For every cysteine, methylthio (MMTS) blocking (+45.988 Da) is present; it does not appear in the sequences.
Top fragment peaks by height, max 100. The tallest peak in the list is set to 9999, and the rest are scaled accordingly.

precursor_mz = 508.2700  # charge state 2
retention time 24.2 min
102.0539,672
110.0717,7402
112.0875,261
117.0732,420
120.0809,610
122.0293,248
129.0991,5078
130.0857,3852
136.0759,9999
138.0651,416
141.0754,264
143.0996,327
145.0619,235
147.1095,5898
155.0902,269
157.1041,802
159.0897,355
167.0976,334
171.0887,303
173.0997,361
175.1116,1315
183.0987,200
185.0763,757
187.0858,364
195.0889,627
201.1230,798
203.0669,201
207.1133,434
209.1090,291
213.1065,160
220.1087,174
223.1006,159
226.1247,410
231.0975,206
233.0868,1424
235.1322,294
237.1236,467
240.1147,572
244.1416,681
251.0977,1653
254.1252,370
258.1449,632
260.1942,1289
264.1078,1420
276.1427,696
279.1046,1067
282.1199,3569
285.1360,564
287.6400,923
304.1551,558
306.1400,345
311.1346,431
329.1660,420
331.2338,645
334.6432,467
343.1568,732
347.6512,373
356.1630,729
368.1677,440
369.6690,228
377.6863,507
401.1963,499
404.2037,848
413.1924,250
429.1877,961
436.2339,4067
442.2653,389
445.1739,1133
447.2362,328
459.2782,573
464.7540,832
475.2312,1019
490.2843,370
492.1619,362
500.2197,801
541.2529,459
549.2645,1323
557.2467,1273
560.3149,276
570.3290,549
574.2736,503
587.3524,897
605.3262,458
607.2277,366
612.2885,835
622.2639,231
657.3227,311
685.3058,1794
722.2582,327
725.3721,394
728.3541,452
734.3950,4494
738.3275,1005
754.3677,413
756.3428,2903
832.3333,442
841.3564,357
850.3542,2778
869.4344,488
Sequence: SGHFQQAIK
Conf.: high
Intensity explained: 34%
Backbone bonds with an ion: 8 of 8
Taxon: Gallus gallus
Measured neutral mass: 1014.525 Da
Order not fixed by the main ion series: none
Labelled peaks: 110.0717 immonium H, 130.0857 y1-NH3, 282.1199 b3, 756.3428 b7, 685.3058 b6, 264.1078 b3-H2O, 260.1942 y2, 557.2467 b5, 475.2312 int. FQQA, 738.3275 b7-H2O, 429.1877 b4, 587.3524 y5, 464.7540 y8^2+, 343.1568 b6^2+, 331.2338 y3, 120.0809 immonium F, 570.3290 y5-NH3, 401.1963 a4, 869.4344 b8, 334.6432 b6-NH3^2+, 541.2529 int. HFQQ, 442.2653 y4-NH3, 254.1252 a3, 413.1924 int. HFQ, 145.0619 b2, 369.6690 b7-H2O^2+

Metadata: Taxon: Gallus gallus. The sample: strain: specific-pathogen-free White Leghorn; material: spleen; time: 4 days post-infection. The proteins underwent trypsin digestion. The instrument was Q Exactive.